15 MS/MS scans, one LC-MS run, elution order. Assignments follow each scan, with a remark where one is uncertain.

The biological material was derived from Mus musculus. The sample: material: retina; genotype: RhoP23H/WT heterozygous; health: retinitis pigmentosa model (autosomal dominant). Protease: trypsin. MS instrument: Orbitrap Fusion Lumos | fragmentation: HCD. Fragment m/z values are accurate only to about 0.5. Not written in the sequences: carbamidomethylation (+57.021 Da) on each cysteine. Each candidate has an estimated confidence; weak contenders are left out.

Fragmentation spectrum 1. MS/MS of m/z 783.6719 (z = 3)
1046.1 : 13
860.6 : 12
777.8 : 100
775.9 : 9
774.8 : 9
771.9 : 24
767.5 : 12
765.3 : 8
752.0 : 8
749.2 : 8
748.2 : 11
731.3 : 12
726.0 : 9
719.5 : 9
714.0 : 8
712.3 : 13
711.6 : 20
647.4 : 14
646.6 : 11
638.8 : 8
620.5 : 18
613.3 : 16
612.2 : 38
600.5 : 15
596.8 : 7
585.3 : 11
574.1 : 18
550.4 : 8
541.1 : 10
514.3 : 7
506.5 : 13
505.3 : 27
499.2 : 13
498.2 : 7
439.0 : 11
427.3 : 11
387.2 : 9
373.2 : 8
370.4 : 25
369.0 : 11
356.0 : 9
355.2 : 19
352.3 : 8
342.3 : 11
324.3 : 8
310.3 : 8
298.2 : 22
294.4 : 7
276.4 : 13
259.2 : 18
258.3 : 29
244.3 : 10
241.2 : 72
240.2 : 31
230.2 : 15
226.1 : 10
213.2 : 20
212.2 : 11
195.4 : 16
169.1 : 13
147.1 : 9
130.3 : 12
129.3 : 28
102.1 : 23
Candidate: QEEENPAEETGEEKQDTQEK via the M+1 peak, 80%; or QEEENPAEETGEEKQ[Deamidated]DTQEK, 5%
Interpreted peaks under the best match: 129.3 = y1-H2O; 147.1 = y1; 230.2 = a2; 240.2 = b2-H2O; 241.2 = b2-NH3; 258.3 = b2; 276.4 = y2; 387.2 = b3; 439.0 = y7 2+; 498.2 = b4-H2O; 505.3 = y4; 574.1 = y15 3+; 596.8 = y10 2+; 620.5 = y5; 711.6 = y12 2+; 775.9 = y13 2+; 777.8 = parent-H2O 3+; 1046.1 = y18 2+

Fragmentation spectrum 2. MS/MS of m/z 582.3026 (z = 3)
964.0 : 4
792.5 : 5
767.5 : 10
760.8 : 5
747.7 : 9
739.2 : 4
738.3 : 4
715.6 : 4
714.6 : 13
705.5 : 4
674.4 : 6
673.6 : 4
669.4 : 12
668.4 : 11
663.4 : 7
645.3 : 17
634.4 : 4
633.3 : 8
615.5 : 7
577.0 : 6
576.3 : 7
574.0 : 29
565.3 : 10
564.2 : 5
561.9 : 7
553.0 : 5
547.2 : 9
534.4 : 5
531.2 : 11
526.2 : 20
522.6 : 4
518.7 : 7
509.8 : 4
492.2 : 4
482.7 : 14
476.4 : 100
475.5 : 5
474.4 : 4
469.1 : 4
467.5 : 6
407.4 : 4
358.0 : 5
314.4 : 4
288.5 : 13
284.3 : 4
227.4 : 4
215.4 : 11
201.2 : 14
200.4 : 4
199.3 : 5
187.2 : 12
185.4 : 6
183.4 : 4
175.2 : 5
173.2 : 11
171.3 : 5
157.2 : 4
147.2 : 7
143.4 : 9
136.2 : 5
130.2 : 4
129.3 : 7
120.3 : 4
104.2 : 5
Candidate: no peptide assigned

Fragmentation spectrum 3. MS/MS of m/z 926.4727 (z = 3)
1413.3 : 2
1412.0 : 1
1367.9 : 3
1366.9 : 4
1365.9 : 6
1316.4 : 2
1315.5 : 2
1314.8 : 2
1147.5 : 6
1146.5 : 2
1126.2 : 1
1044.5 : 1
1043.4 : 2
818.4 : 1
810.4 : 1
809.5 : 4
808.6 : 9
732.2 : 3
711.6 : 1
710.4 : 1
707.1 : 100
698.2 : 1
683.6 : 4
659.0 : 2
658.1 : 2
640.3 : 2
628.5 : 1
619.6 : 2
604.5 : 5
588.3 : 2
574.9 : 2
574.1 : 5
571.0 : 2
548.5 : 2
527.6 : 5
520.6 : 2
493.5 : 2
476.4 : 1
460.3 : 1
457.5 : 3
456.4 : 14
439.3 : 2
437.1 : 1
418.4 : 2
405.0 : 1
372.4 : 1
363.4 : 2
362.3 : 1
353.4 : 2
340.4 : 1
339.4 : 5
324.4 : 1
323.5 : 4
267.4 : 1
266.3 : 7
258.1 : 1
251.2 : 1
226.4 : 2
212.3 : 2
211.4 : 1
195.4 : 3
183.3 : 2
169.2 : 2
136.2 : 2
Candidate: YSEATEHPGAPPQPPAPLQPALAPPSR via the M+1 peak, 55%; or YSEATEHPGAPPQPPAPLQ[Deamidated]PALAPPSR, 25%; or YSEATEHPGAPPQ[Deamidated]PPAPLQPALAPPSR, 5%
Interpreted peaks under the best match: 439.3 = y4-NH3; 456.4 = y4; 457.5 = y4 13C; 527.6 = y5; 571.0 = b11 2+; 574.1 = y11 2+; 619.6 = b12 2+; 683.6 = b13 2+; 732.2 = b14 2+; 808.6 = y8; 809.5 = y8 13C; 1043.4 = b10; 1044.5 = b10 13C; 1365.9 = b13; 1366.9 = b13 13C

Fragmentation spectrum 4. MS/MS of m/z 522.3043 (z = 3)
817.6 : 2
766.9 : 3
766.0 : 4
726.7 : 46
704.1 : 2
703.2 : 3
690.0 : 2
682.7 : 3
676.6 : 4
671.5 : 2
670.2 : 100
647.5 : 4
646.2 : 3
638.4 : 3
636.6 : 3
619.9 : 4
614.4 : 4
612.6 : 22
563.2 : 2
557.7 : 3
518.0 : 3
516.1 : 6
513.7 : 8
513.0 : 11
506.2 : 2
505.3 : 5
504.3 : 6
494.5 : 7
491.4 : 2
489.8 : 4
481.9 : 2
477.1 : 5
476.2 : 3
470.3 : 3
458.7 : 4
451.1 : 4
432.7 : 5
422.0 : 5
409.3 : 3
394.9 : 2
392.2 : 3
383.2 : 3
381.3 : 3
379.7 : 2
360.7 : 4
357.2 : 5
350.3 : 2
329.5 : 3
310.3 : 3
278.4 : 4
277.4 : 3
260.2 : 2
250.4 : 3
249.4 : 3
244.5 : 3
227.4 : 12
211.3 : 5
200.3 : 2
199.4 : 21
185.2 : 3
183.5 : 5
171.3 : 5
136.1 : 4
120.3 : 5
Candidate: ILN[Deamidated]GRPPLGFLNPR, 55%; or ILNGRPPLGFLN[Deamidated]PR, 20%
Positional isomers that this scan does not fully resolve.
Interpreted peaks under the best match: 199.4 = a2; 227.4 = b2; 612.6 = y11 2+; 670.2 = y12 2+; 726.7 = y13 2+

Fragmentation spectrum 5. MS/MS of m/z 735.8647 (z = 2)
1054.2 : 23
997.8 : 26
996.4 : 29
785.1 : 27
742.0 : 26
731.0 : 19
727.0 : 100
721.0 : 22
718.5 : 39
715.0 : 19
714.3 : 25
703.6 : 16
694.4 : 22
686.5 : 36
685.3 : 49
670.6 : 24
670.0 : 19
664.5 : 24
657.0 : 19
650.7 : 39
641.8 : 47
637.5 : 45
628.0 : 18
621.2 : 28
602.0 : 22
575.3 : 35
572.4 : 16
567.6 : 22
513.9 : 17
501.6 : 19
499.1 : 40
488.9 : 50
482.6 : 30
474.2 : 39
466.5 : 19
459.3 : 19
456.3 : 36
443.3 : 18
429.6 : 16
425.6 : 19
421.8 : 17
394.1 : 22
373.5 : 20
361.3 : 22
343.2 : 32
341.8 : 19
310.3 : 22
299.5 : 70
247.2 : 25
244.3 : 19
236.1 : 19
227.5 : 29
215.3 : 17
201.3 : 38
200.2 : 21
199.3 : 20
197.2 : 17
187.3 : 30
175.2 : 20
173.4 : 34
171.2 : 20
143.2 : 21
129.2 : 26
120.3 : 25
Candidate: no reliable match

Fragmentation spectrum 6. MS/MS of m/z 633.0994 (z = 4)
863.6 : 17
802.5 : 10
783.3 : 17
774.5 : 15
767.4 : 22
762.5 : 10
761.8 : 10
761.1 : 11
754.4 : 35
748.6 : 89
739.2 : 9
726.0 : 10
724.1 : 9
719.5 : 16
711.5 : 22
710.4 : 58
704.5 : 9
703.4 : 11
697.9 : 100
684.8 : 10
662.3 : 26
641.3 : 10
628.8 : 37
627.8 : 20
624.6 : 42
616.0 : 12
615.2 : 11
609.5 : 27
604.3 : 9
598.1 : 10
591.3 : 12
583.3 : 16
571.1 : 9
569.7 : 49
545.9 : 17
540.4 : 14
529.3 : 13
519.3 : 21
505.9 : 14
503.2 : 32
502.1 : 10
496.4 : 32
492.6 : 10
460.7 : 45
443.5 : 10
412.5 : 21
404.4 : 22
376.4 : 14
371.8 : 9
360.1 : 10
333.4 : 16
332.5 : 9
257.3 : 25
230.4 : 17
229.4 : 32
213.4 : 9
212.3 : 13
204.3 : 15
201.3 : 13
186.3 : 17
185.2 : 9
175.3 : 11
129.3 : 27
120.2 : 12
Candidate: TKPVTGN[Deamidated]LRPEEALQALTIYEGK, 70%; or TKPVTGNLRPEEALQALTIYEGK via the M+1 peak, 15%
Interpreted peaks under the best match: 204.3 = y2; 333.4 = y3; 412.5 = y7 2+; 496.4 = y4; 569.7 = b16 3+; 598.1 = b11 2+; 604.3 = y11 2+; 609.5 = y5; 628.8 = parent-H2O 4+; 697.9 = b13 2+; 710.4 = y6; 711.5 = y6 13C; 754.4 = b14 2+

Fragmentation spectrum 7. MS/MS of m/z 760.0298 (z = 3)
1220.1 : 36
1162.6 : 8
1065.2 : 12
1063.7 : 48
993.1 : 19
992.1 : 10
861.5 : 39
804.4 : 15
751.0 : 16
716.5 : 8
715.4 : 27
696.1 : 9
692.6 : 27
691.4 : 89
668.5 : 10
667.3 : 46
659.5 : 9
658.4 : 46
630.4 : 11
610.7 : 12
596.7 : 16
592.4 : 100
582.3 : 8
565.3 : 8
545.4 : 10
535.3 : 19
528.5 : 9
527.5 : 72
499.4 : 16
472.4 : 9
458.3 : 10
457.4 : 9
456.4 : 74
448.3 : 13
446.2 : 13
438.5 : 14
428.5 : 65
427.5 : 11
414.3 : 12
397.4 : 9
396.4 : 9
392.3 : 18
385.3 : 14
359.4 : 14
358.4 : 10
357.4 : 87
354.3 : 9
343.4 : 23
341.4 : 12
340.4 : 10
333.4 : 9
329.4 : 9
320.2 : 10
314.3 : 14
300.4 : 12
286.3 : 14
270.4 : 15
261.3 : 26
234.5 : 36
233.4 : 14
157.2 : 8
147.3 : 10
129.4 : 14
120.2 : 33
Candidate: GARERFSQSAEDPSSSHMGIK via the M+1 peak, 98%
Calculated mass: 2276.0604 Da
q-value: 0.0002
Interpreted peaks: 120.2 = imm(F); 147.3 = y1; 359.4 = b6 2+; 414.3 = b4; 448.3 = y4; 610.7 = b11 2+ or b17 3+; 751.0 = b14-H2O 2+; 804.4 = b7

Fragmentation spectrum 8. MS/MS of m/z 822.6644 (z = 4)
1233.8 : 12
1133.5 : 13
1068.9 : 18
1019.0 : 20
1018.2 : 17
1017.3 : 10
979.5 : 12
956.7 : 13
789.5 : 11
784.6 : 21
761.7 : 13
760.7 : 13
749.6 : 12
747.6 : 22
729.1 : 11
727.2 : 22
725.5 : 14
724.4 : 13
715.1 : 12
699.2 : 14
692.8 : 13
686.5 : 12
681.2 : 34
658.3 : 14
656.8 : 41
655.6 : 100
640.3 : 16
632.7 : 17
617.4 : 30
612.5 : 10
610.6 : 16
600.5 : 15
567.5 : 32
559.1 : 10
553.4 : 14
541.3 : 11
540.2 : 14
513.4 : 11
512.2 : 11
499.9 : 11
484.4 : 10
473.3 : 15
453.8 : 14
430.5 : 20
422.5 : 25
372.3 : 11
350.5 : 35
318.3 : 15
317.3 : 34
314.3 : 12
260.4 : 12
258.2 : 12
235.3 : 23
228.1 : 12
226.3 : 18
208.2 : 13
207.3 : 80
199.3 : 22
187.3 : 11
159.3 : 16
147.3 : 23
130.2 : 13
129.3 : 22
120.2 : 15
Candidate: KPPVPLDWAEVQSQGEANADQQNEPQLGLK via the M+1 peak, 75%
Interpreted peaks: 129.3 = y1-H2O; 147.3 = y1; 226.3 = b2; 260.4 = y2 or b5 2+; 317.3 = y3; 422.5 = b4; 430.5 = y4; 567.5 = b10 2+; 655.6 = y6; 681.2 = b12 2+; 747.6 = b7; 784.6 = y7; 1068.9 = y20-H2O 2+

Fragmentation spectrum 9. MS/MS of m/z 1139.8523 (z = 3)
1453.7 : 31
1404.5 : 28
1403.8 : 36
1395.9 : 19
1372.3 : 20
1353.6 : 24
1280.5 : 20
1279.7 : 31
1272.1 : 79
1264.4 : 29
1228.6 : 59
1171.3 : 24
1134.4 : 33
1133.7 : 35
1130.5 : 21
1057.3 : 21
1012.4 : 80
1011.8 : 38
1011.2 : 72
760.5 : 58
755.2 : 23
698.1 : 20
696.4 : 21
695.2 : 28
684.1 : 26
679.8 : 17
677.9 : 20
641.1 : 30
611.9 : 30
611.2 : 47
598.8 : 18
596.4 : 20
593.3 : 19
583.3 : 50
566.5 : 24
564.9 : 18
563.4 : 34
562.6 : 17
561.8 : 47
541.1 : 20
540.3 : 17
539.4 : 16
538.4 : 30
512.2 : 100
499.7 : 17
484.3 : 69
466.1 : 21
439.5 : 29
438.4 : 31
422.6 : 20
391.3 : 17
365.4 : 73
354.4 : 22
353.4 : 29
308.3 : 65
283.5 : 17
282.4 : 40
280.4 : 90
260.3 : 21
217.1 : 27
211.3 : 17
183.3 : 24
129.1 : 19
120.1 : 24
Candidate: CFGFVTYSN[Deamidated]VEEADAAM[Oxidation]AASPHAVDGNTVELK, 55%; or CFGFVTYSNVEEADAAM[Oxidation]AASPHAVDGNTVELK via the M+1 peak, 5%
Interpreted peaks under the best match: 120.1 = imm(F); 129.1 = y1-H2O; 183.3 = b3 2+; 260.3 = y2; 308.3 = b2; 365.4 = b3; 438.4 = y8 2+ or b7 2+; 512.2 = b4; 593.3 = b5-H2O; 611.2 = b5; 684.1 = y13 2+; 755.2 = y15 2+; 760.5 = y7; 1057.3 = y21 2+; 1171.3 = y23 2+; 1228.6 = y24 2+; 1272.1 = y25 2+ or b24 2+; 1279.7 = y12; 1353.6 = y26 2+; 1404.5 = y27 2+; 1453.7 = y28 2+

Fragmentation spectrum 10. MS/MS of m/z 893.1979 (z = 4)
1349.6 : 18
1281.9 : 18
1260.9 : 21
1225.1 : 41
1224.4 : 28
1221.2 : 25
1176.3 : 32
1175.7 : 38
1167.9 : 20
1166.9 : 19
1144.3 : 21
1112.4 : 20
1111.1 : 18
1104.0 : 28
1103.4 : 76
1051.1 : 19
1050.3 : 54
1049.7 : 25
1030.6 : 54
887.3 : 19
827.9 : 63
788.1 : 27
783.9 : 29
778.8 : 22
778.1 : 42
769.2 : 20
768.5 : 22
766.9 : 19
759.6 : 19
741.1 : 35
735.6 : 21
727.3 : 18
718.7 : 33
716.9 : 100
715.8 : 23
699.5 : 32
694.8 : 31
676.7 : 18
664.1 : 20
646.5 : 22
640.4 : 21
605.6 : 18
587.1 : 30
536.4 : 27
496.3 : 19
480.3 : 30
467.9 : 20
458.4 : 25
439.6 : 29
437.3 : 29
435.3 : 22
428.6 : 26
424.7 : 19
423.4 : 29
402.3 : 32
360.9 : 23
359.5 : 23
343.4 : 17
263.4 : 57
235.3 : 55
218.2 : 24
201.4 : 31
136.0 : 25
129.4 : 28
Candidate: VYCGPSPSCLVQ[Deamidated]SSSLSNAHIDYTTKPAIIFR, 30%; or VYCGPSPSCLVQSSSLSN[Deamidated]AHIDYTTKPAIIFR, 5%
Positional isomers that this scan does not fully resolve.
Interpreted peaks under the best match: 235.3 = a2; 263.4 = b2; 423.4 = b3; 435.3 = y3; 480.3 = b4; 605.6 = y10 2+; 646.5 = b6-H2O; 716.9 = y6; 1050.3 = y29 3+; 1111.1 = y20 2+; 1166.9 = y21-H2O 2+; 1175.7 = y21 2+; 1225.1 = y22 2+; 1281.9 = y23 2+

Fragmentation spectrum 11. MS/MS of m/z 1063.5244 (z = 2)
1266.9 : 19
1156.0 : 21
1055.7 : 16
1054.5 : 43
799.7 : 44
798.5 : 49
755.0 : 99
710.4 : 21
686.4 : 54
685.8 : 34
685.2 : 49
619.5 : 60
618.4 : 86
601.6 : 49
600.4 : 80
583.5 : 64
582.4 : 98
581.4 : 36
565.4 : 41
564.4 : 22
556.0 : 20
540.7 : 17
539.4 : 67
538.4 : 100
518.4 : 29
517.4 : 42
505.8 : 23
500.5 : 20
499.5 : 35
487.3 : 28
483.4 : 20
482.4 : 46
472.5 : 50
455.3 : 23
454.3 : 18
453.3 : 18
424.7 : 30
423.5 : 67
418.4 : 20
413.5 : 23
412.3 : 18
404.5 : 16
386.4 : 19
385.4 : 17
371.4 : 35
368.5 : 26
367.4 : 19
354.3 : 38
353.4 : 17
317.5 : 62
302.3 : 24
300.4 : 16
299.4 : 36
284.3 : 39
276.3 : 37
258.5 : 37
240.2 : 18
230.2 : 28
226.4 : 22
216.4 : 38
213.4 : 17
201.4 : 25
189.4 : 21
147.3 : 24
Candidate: LSTSQTPQQQVELFDFEK via the M+1 peak, 55%; or LSTSQTPQQQ[Deamidated]VELFDFEK, 20%; or LSTSQTPQQ[Deamidated]QVELFDFEK, 5%
Interpreted peaks under the best match: 147.3 = y1; 276.3 = y2; 284.3 = b3-H2O; 302.3 = b3; 371.4 = b4-H2O; 423.5 = y3; 517.4 = b5; 538.4 = y4; 600.4 = b6-H2O; 618.4 = b6; 798.5 = y6; 1054.5 = parent-H2O 2+

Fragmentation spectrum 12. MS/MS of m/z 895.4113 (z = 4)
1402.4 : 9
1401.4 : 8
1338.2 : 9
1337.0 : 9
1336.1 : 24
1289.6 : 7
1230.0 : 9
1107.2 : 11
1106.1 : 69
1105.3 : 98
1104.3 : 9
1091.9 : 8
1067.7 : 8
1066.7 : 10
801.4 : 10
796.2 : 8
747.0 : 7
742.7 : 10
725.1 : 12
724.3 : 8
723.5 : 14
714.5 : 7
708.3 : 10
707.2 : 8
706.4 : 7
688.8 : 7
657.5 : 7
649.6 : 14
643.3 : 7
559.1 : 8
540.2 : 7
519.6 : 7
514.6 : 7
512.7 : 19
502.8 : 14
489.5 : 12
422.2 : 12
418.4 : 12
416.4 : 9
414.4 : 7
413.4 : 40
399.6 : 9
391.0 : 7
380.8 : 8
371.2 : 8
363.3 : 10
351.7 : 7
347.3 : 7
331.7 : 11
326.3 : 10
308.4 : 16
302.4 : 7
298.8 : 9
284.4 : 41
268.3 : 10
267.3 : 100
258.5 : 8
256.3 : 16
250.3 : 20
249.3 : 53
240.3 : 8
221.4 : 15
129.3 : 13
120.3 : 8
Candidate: no reliable match

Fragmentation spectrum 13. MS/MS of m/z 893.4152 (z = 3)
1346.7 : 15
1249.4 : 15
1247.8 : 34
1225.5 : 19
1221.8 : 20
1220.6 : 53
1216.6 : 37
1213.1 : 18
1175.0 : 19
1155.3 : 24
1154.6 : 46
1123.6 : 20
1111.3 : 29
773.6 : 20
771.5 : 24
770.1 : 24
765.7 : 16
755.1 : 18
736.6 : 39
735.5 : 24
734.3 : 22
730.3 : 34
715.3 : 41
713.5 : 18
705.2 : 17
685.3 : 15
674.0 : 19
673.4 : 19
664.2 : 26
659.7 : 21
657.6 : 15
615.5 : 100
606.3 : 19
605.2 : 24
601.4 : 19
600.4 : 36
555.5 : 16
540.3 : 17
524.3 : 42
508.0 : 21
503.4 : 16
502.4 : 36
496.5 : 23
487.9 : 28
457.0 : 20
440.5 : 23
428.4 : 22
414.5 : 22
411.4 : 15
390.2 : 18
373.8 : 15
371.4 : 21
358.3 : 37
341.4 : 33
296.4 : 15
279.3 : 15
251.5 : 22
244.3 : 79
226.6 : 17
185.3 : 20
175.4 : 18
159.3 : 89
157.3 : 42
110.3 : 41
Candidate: SPWSM[Oxidation]DEN[Deamidated]LMHISYEAGILENPK, 40%; or SPWSM[Oxidation]DENLMHISYEAGILENPK via the M+1 peak, 25%
Interpreted peaks under the best match: 110.3 = imm(H); 157.3 = a2; 159.3 = imm(W); 185.3 = b2; 244.3 = y2; 358.3 = y3; 600.4 = y5; 601.4 = y5 13C; 605.2 = b5; 673.4 = b11 2+; 713.5 = y6; 773.6 = b13 2+; 1111.3 = y19 2+; 1154.6 = y20 2+; 1220.6 = y11; 1247.8 = y21 2+

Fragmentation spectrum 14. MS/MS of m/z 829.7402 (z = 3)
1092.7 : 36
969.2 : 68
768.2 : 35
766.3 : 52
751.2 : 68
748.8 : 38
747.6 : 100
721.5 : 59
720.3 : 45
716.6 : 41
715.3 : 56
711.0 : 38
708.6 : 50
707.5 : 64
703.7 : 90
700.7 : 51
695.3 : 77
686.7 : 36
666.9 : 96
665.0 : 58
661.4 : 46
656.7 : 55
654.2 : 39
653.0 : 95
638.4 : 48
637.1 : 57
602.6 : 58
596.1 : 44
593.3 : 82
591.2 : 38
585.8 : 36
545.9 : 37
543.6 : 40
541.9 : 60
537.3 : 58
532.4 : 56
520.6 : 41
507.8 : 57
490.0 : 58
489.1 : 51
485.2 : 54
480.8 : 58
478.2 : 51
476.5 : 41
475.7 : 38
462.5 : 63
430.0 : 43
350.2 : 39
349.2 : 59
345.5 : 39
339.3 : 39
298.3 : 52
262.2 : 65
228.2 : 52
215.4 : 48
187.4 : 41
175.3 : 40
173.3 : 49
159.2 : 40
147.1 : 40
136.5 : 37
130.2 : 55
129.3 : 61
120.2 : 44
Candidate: VKEYQVETIVDTLCTN[Deamidated]MLSDK, 90%
Calculated mass: 2486.1920 Da
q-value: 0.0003
Interpreted peaks: 147.1 = y1; 228.2 = b2; 262.2 = y2; 349.2 = y3; 462.5 = y4; 593.3 = y5; 653.0 = b11 2+; 703.7 = b12 2+; 747.6 = b6

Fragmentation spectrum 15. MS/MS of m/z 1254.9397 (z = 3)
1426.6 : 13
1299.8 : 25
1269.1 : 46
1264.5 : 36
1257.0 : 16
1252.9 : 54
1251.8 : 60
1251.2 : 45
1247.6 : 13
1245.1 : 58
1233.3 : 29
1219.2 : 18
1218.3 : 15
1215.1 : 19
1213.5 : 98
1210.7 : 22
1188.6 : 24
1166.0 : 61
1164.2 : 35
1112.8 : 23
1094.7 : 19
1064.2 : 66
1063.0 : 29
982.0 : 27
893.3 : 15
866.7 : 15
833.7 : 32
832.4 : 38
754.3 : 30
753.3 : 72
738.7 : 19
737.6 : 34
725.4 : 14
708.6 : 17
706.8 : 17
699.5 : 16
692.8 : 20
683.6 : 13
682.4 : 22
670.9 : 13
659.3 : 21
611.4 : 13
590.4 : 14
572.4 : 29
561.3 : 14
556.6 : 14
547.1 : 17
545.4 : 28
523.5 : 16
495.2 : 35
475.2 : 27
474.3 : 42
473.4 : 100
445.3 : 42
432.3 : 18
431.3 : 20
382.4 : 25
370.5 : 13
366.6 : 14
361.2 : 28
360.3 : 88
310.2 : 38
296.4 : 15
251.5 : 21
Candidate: HLDSSAAAIIDAPM[Oxidation]DIPGLNLSQQEYYPYVYYK via the M+1 peak, 65%; or HLDSSAAAIIDAPM[Oxidation]DIPGLN[Deamidated]LSQQEYYPYVYYK, 10%; or HLDSSAAAIIDAPM[Oxidation]DIPGLNLSQ[Deamidated]QEYYPYVYYK, 5%; or HLDSSAAAIIDAPM[Oxidation]DIPGLNLSQQ[Deamidated]EYYPYVYYK, 5%
Interpreted peaks under the best match: 310.2 = y2; 473.4 = y3; 474.3 = y3 13C; 572.4 = y4; 611.4 = b6; 682.4 = b7; 708.6 = y10 2+; 725.4 = a8; 753.3 = b8; 754.3 = b8 13C; 832.4 = y6; 1063.0 = y17 2+